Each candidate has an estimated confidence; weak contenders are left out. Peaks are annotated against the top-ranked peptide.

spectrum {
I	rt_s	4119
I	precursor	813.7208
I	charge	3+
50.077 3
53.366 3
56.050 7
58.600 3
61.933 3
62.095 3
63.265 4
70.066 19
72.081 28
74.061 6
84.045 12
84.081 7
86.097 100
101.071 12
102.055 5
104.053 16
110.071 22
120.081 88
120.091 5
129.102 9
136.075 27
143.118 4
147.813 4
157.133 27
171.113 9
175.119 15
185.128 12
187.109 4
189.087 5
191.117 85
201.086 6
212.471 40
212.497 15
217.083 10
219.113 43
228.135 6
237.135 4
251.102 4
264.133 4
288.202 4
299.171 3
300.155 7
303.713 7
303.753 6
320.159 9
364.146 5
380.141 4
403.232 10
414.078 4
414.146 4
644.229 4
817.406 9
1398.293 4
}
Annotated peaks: 175.12 y1 +R, 403.23 y3 +LD, 817.41 y7, 219.11 b2 +AF, 320.16 b3 +T, 191.12 a2, 143.12 int GI-CO, 171.11 int GI, 189.09 int TD-CO, 217.08 int TD, 237.14 int HV, 300.16 int PTT, 70.07 Imm-P, 72.08 Imm-V, 74.06 Imm-T, 84.05 Imm-Q-NH3, 86.10 Imm-L/I, 101.07 Imm-Q, 110.07 Imm-H, 120.08 Imm-F, 136.08 Imm-Y
ID: AFTDYFDDIQHVGIPTTDLDR
Estimated probability: 0.90
Modifications: none
Chemical formula: C109H159N27O37
Calculated monoisotopic mass: 2438.1390 Da
Precursor error: +0.6 ppm
Intensity explained: 69%
Cleavages seen: 5 of 20
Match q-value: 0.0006
Taxon: Fructobacillus tropaeoli
Order taken from the database: A1-F2, D4-I14, P15-D18, L19-D20

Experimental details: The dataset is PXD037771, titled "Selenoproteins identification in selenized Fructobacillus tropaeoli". The sample was obtained from Fructobacillus tropaeoli. Sample details: strain: CRL 2034; material: cell-free extract; medium: MRSf; time: 24 h growth; extract: size-exclusion chromatography selenium peak fraction, trypsin digest. Enzymatic digestion was performed using trypsin. MS instrument: Q Exactive HF | fragmentation: HCD.